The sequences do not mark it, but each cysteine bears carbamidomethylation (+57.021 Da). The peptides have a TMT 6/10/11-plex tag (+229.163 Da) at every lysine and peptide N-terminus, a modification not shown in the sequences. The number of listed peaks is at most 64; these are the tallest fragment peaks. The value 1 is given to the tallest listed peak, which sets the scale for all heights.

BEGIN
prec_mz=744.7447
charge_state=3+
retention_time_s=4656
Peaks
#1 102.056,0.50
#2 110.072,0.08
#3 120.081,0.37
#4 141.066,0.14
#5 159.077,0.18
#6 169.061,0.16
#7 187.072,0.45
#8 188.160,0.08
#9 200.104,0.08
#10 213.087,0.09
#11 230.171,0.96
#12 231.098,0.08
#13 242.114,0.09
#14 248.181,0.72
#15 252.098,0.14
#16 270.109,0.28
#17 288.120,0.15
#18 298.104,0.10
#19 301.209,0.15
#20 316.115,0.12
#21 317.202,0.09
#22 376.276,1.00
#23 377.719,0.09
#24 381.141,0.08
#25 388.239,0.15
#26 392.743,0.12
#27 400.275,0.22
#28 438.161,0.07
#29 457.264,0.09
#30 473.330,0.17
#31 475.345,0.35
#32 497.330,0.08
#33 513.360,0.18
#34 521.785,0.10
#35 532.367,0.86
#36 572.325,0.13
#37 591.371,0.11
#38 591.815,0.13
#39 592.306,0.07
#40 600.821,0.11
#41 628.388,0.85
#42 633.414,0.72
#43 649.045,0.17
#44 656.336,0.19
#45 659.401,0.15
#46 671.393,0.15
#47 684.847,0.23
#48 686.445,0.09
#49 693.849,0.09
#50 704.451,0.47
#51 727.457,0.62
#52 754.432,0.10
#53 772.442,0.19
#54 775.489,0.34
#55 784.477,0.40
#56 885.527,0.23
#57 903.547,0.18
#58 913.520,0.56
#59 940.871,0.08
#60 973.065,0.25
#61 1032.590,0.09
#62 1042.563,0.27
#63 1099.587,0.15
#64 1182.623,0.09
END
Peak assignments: 376.276 = y1+ +K, 475.345 = y2+ +V, 532.367 = y3+ +G, 633.414 = y4+ +T, 704.451 = y5+ +A, 775.489 = y6+ +A, 903.547 = y8+ +GA, 1032.590 = y9+ +E, 301.209 = b1+ +A, 400.275 = b2+ +V, 513.360 = b3+ +L, 628.388 = b4+ +D, 727.457 = b5+ +V, 784.477 = b6+ +G, 913.520 = b7+ +E, 1042.563 = b8+ +E, 1099.587 = b9+ +G, 686.445 = y5-H2O+, 1182.623 = b10-H2O+, 885.527 = a7+, 141.066 = int(GT-H2O), 159.077 = int(GT), 169.061 = int(GE-H2O), 187.072 = int(GE), 200.104 = int(GAA), 213.087 = int(TE-H2O), 231.098 = int(TE), 270.109 = int(EGT-H2O), 288.120 = int(EGT), 298.104 = int(GEE-H2O), 316.115 = int(GEE), 102.056 = imm(E), 230.171 = whole tag
Best match: AVLDVGEEGTEGAAATGVK - 99%
Elemental formula: C90[13C]8H164N22[15N]2O34
Theoretical neutral mass: 2231.2051 Da
Mass error: +3.2 ppm
Bonds covered: 17 of 18
Order taken from the database: G12-A13

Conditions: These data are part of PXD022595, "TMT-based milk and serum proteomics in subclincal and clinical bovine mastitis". This sample is of Bos taurus origin. Naturally occurring bovine mastitis was studied by quantifying milk and serum proteome changes in healthy cows, cows with subclinical mastitis and cows with clinical mastitis. Samples from individual cows were TMT sixplex labelled together with a pooled internal standard and analysed by shotgun LC-MS/MS; these runs are the serum sets. Protease used: trypsin. The data come from Q Exactive.